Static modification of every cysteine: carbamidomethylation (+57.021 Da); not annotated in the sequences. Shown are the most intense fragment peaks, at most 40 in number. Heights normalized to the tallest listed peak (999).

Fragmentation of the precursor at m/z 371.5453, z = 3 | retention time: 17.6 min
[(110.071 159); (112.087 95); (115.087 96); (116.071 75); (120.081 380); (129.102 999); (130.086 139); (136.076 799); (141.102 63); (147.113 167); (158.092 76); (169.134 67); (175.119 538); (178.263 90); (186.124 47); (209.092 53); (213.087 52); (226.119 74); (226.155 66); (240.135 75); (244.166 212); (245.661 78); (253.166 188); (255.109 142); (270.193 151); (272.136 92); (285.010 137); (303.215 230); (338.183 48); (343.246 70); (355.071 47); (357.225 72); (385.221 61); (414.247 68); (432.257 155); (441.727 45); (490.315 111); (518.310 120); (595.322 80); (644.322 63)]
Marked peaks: y1 = 175.12 | y2 = 303.22 | y3 = 432.26 | y4 = 595.32 | b2 = 270.19 | b3^2 = 186.12 | b4 = 518.31 | y1-17 = 158.09 | y3-18 = 414.25 | b2-17 = 253.17 | a3 = 343.25 | a4 = 490.32 | imm. R-17 = 112.09 | imm. F = 120.08 | imm. Y = 136.08
Ranking:
1. LRTFYEKR (high)
PTMs: none
Theoretical neutral mass: 1111.6138 Da
Precursor error: +0.2 ppm
Intensity explained: 49%
Backbone bonds with an ion: 6 of 7
Organism: Homo sapiens
Observed mass: 1111.614 Da

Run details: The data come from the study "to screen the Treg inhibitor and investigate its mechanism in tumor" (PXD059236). organism=Homo sapiens. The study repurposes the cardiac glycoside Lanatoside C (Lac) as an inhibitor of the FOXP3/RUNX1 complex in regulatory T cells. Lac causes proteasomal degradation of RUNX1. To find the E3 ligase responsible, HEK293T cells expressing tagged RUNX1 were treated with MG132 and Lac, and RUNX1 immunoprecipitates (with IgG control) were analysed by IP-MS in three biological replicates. Experimental condition: strain: HEK293T expressing RUNX1-Clu-Myc; genotype: overexpression of RUNX1-Clu-Myc; treatment: MG132 then Lanatoside C; dose: MG132 5 µM; time: MG132 1 h, then Lanatoside C 6 h. Enzymatic digestion was performed using trypsin. Mass spectrometer: Orbitrap Fusion Lumos. Fragmentation method: HCD.